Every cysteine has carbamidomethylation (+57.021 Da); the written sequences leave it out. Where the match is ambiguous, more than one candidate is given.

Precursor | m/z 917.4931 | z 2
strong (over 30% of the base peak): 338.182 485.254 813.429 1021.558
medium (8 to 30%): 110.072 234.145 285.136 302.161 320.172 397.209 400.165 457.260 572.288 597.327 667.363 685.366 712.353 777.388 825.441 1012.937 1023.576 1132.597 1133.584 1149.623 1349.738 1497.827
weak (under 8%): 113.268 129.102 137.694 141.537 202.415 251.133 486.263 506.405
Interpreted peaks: 234.145: y(2) +SK, 397.209: y(3) +Y, 597.327: y(5) +SL, 712.353: y(6) +D, 825.441: y(7) +L, 1021.558: y(9) +PV, 1149.623: y(10) +Q, 1349.738: y(12) +SL, 338.182: b(3) +LSH, 485.254: b(4) +F, 572.288: b(5) +S, 685.366: b(6) +L, 813.429: b(7) +Q, 129.102: y(1)-H2O, 1132.597: y(10)-NH3, 320.172: b(3)-H2O, 667.363: b(6)-H2O, 457.260: a(4), 285.136: int HF, 110.072: imm. H
ID: LSHFSLQPVLDSLYSK (99%)
Modifications: none; Formula: C85H132N20O25; Theoretical neutral mass: 1832.9672 Da; From protein: Gamma-tubulin complex component 6 (TUBGCP6, Q96RT7); Protein positions: 410-425

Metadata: Organism: Homo sapiens. Digestion: trypsin. Fragmentation technique: HCD.